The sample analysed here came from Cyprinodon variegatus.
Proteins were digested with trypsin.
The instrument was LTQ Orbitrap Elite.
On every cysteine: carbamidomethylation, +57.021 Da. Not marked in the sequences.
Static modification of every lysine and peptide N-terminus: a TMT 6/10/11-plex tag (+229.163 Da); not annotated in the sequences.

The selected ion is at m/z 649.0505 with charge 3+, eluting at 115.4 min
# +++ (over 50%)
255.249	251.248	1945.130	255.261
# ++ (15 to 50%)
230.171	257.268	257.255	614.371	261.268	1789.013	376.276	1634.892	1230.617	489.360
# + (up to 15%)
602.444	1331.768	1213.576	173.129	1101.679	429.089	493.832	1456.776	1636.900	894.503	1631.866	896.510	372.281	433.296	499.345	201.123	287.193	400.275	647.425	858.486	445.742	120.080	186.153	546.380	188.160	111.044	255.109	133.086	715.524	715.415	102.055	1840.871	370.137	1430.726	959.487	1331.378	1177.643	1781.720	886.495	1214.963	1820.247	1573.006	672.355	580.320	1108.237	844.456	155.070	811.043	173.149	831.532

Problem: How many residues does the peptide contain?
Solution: 13 residues.

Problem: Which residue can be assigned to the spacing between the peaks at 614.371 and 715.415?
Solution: The step is 101.044; threonine (T) has residue mass 101.048 and matches it.

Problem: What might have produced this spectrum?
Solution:
1) GIVDTEDRDILLK 0.99

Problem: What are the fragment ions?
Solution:
  376.276 y1
  489.360 y2
  602.444 y3
  715.524 y4
  493.832 y6²⁺
  1101.679 y7
  1331.768 y9
  287.193 b1
  400.275 b2
  499.345 b3
  614.371 b4
  715.415 b5
  844.456 b6
  959.487 b7
  1230.617 b9
  672.355 b10²⁺
  1456.776 b11
  1213.576 b9-NH3
  372.281 a2
  1945.130 p
  102.055 imm. E
  230.171 tag ion

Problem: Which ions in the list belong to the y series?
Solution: y1, y2, y3, y4, y6, y7 and y9.

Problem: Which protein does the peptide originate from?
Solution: Desmoplakin a (A0A3Q2DHX6), residues 1474 to 1486.

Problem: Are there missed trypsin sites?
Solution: Cleavage did not occur after R8; the total is 1.

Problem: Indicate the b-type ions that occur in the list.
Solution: b1, b2, b3, b4, b5, b6, b7, b9, b10 and b11.